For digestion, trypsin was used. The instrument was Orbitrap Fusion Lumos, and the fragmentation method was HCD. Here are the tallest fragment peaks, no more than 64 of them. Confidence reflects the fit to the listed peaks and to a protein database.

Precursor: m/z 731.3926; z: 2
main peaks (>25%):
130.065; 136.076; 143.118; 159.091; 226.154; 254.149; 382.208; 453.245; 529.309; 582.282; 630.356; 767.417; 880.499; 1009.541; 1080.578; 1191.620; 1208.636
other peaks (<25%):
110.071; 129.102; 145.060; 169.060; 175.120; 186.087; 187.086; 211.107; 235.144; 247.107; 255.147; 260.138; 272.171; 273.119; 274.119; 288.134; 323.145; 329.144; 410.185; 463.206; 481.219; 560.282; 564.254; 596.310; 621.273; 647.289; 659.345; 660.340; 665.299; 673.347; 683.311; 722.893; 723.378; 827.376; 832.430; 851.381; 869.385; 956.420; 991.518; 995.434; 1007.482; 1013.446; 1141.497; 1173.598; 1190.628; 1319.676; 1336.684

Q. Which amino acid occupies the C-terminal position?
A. It is arginine (R).

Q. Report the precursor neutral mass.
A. Computed: 1460.771 Da. Method: (m/z − 1.00728) × 2.

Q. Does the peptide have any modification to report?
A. Yes, it is modified: an acetaldehyde adduct on the N-terminus.

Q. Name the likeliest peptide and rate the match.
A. (+26)-VQQAELHTGSLPR (85%)

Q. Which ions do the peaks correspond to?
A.
- y1, 175.12
- y2, 272.17
- y5, 529.31
- y6, 630.36
- y7, 767.42
- y8, 880.50
- y9, 1009.54
- y10, 1080.58
- y11, 1208.64
- y12, 1336.68
- b2, 254.15
- b3, 382.21
- b4, 453.25
- b5, 582.28
- b7, 832.43
- y2-NH3, 255.15
- y11-NH3, 1191.62
- y11-NH3++, 596.31
- y12-NH3, 1319.68
- y12-NH3++, 660.34
- b11-NH3, 1173.60
- a2, 226.15
- int(GS), 145.06
- int(QAE), 329.14
- imm H, 110.07

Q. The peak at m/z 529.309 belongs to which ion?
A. Identity of m/z 529.309: y5 - the last 5 residues (GSLPR), charge 1+.